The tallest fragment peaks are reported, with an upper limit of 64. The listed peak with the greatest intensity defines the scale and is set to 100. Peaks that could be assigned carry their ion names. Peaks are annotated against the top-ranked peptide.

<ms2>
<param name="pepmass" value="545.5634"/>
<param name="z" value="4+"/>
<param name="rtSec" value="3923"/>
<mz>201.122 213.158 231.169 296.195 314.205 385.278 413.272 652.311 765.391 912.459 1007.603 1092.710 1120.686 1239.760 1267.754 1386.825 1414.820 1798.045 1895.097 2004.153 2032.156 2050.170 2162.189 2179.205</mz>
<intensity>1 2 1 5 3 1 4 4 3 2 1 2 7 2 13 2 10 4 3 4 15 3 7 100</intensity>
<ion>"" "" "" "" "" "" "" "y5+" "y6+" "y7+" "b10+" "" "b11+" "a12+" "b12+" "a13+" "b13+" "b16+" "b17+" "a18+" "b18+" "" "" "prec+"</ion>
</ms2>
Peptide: AAVRLRPVGSLFFLNRPHE
Confidence: 90%
Modified residues: none; Formula: C100H159N31O24; Mass error: +3.2 ppm; Share of listed intensity explained: 85%; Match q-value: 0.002; Species: Caenorhabditis elegans; Observed mass: 2178.224 Da; Residues the ladder does not order: A1-S10, N15-R16

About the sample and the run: The biological source of the sample is Caenorhabditis elegans. The study asks how activating the endoplasmic reticulum unfolded protein response in glia signals to peripheral tissues in C. elegans, and which neuropeptides are involved. Endogenous neuropeptides were profiled in day 2 adult worms from different strains, with ten replicates per strain, alongside genetic screens that pointed to FLP-17. Sample conditions: material: whole worms (adult hermaphrodites); time: day 2 of adulthood; medium: liquid culture with E. coli OP50; extract: methanol/water/acetic acid peptide extract, delipidated, size-excluded, C18 desalted. Digestion protocol: none (no protease). The experiment used Q Exactive as its mass spectrometer.